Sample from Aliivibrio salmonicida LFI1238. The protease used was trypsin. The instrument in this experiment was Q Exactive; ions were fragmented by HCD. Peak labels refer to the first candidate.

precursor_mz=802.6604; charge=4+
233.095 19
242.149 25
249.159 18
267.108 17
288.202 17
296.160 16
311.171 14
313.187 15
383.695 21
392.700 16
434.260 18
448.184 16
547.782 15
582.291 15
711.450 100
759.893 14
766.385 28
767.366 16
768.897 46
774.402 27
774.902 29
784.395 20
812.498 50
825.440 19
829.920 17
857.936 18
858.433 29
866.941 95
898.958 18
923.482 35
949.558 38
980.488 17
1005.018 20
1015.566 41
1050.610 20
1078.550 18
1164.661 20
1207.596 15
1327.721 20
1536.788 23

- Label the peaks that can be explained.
  y2 +LR	288.202
y6	711.450
y7 +T	812.498
y8 +H	949.558
y9 +T	1050.610
y11 +YN	1327.721
y13^2 +GY	774.402
y15^2 +GQ	866.941
y16^2 +I	923.482
y17^2 +Y	1005.018
b2 +QI	242.149
b3 +A	313.187
b7	784.395
y14-NH3^2	829.920
y15-H2O^2	857.936
y15-NH3^2	858.433
b3-NH3	296.160
b7-H2O	766.385
b7-NH3	767.366
PNV internal	311.171
y13^2 13C	774.902

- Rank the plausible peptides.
  QIAQQNTLNTSYIGQGYYNTHTPNVILR
Certainty: secure, 99%
Lower-ranked matches: none in contention

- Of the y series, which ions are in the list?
  y2, y6, y7, y8, y9, y11, y13, y15, y16 and y17.

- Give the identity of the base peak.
  The ion at m/z 711.450 is y6, corresponding to the last 6 residues (PNVILR), charge 1+.

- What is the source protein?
  Glycine dehydrogenase (decarboxylating) (gcvP, B6ES35), residues 73 to 100.

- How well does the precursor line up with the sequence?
  m/z (calc) = 802.6600; error = +0.5 ppm.